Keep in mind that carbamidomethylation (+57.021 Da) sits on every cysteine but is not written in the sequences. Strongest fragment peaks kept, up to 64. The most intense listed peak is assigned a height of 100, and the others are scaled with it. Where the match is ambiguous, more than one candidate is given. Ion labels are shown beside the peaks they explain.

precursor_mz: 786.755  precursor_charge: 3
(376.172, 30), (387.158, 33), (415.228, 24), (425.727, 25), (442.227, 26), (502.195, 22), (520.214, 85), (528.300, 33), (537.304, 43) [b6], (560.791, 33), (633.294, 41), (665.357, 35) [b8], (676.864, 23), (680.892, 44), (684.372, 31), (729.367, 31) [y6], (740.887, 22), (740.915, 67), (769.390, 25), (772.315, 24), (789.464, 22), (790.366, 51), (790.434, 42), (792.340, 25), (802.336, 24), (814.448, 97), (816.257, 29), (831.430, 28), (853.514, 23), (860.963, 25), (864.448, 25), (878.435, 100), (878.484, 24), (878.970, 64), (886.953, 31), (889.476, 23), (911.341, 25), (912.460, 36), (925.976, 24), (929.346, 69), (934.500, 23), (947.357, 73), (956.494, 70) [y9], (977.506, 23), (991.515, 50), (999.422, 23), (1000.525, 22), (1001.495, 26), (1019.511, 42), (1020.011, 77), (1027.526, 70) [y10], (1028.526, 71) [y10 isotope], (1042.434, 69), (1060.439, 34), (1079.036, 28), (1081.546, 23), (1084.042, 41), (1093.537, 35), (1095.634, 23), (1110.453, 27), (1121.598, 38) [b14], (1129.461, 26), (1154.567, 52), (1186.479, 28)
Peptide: PSPAALGASAALGGPIAGLGPCLPSR (0.60); none of these (0.40)
Neutral mass: 2357.243 Da

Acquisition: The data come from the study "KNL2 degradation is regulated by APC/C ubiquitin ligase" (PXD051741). This sample is of Arabidopsis thaliana origin. Sample conditions: extract: IgG bead affinity purification, in-gel tryptic digest. Protease: trypsin. Data acquired on maXis.